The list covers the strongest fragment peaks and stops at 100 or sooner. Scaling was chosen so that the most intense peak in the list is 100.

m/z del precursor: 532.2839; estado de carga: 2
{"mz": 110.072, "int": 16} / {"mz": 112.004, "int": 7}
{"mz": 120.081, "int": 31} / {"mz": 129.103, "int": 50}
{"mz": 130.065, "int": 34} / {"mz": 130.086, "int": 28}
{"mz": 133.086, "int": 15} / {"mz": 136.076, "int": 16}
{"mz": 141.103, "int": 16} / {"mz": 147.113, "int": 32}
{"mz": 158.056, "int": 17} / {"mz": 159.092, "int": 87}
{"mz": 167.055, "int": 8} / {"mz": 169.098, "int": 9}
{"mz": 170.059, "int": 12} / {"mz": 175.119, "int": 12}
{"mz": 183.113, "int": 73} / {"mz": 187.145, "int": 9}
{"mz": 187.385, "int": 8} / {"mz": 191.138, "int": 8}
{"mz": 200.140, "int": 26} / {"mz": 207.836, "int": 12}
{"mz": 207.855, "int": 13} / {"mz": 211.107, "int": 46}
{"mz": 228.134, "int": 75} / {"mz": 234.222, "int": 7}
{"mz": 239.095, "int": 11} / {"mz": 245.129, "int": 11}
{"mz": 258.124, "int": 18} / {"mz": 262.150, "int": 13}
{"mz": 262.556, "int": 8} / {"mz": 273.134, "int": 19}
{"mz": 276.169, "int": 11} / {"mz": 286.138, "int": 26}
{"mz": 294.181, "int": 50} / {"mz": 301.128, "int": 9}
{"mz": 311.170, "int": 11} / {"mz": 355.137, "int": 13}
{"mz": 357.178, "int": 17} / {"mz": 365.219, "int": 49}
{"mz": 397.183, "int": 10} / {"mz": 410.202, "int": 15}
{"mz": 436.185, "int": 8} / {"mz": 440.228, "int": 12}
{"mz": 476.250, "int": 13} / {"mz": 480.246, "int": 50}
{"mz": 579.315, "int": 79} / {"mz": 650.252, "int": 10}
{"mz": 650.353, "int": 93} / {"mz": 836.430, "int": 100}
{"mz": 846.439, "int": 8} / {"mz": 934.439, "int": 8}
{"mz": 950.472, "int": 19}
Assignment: LNWAVDAFK (confidence 0.99)
Formula: C51H74N12O13
Calculated monoisotopic mass: 1062.5498 Da
Precursor error: +3.2 ppm
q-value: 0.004
Termini: one end was not made by the enzyme
Labelled peaks:
147.113 → y1
294.181 → y2
365.219 → y3
480.246 → y4
579.315 → y5
650.353 → y6
836.430 → y7
950.472 → y8
228.134 → b2
129.103 → y1-H2O
130.086 → y1-NH3
276.169 → y2-H2O
410.202 → y7-NH3 2+
211.107 → b2-NH3
397.183 → b3-NH3
200.140 → a2
258.124 → int WA
273.134 → int NW-CO
286.138 → int AVD
301.128 → int NW
357.178 → int AVDA
120.081 → imm F
159.092 → imm W

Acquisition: The proteins underwent trypsin digestion. The instrument in this experiment was Q Exactive; ions were fragmented by HCD.